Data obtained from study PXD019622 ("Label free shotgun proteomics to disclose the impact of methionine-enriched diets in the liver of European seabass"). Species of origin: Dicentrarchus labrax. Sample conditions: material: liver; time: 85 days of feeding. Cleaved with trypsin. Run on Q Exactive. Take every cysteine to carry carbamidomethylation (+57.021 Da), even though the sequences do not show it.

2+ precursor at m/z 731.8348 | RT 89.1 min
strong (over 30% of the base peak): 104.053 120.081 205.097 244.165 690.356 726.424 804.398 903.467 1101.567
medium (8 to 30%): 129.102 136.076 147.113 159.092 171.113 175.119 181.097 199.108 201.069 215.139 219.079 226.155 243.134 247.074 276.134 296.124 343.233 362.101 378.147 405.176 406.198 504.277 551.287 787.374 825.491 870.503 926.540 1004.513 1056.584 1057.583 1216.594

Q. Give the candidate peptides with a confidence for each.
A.
#1 MDDPTVNWSLER: high, 99%

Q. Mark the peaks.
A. {"104.05": "imm M", "159.09": "imm W", "171.11": "int. PT-CO", "175.12": "y1", "181.10": "int. PT-H2O", "199.11": "int. PT", "215.14": "int. LE-CO", "219.08": "a2", "243.13": "int. LE", "247.07": "b2", "362.10": "b3", "504.28": "y4", "551.29": "y9(2+)", "690.36": "y5", "787.37": "y6-NH3", "804.40": "y6", "903.47": "y7", "1004.51": "y8", "1101.57": "y9", "1216.59": "y10"}
Probably co-isolated: FGAEWAQNTIVPK, 2+, precursor 730.88. Ions: y1 147.11, b2 205.10, y2 244.17, b3 276.13, y3 343.23, b4 405.18, y8 870.50, y9 1056.58